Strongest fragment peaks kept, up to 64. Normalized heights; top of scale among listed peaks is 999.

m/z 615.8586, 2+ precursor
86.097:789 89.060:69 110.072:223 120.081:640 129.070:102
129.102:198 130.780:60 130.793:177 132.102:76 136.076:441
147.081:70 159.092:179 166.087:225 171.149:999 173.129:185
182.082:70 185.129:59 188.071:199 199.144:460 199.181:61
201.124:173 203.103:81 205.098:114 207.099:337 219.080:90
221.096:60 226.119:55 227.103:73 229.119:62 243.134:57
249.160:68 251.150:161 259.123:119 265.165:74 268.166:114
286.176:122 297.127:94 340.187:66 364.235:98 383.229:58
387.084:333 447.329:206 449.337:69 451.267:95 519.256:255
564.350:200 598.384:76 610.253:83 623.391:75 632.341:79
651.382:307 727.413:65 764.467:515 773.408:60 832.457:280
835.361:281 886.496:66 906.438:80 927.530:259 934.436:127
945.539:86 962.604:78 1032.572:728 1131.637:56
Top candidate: VVSLSLLHLYS (confidence 99%)
Modifications: none; Elemental formula: C58H95N13O16; Monoisotopic mass: 1229.7020 Da; Mass error: +0.5 ppm; Matched intensity: 49%; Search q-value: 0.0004; Species: Homo sapiens; Neutral mass: 1229.703 Da; Order not fixed by the main ion series: S5-L6, H8-L9, Y10-S11
What each peak is:
86.097:789(L/I immonium) 89.060:69(?) 110.072:223(H immonium) 120.081:640(?) 129.070:102(?)
129.102:198(?) 130.780:60(?) 130.793:177(?) 132.102:76(?) 136.076:441(Y immonium)
147.081:70(?) 159.092:179(?) 166.087:225(?) 171.149:999(a2+) 173.129:185(int(SL-CO))
182.082:70(?) 185.129:59(?) 188.071:199(?) 199.144:460(b2+) 199.181:61(?)
201.124:173(int(SL)) 203.103:81(?) 205.098:114(?) 207.099:337(?) 219.080:90(?)
221.096:60(?) 226.119:55(?) 227.103:73(?) 229.119:62(?) 243.134:57(?)
249.160:68(?) 251.150:161(int(LH)) 259.123:119(?) 265.165:74(?) 268.166:114(b3-H2O+)
286.176:122(b3+) 297.127:94(?) 340.187:66(?) 364.235:98(int(LLH)) 383.229:58(?)
387.084:333(?) 447.329:206(?) 449.337:69(?) 451.267:95(int(SLLH)) 519.256:255(y4+)
564.350:200(?) 598.384:76(?) 610.253:83(?) 623.391:75(?) 632.341:79(y5+)
651.382:307(?) 727.413:65(y6-H2O+) 764.467:515(?) 773.408:60(?) 832.457:280(y7+)
835.361:281(?) 886.496:66(?) 906.438:80(?) 927.530:259(y8-H2O+) 934.436:127(?)
945.539:86(y8+) 962.604:78(b9+) 1032.572:728(y9+) 1131.637:56(y10+)

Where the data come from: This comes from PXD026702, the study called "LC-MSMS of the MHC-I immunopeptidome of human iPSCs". Taxon: Homo sapiens. The study profiles MHC class I-presented peptides of human induced pluripotent stem cells to find pluripotency-associated peptides that could serve as shared tumor-specific antigens. Three iPSC lines were analysed either untreated or after interferon gamma treatment to raise MHC-I levels, each in two technical injections. Cell pellets lysed in detergent buffer, MHC-I complexes immunoprecipitated with W6/32 beads, acid-eluted, peptides desalted on C18 stage tips; nanoLC C18 (56 or 106 min gradient) on Q Exactive HF, positive mode, top-20 DDA. The sample: strain: Fibro-iPSC; material: cells; treatment: interferon gamma; dose: 40 ng/mL; time: 72 hours; extract: MHC class I immunoprecipitation (W6/32). The peptides were measured without protease digestion. Acquisition instrument: Q Exactive HF.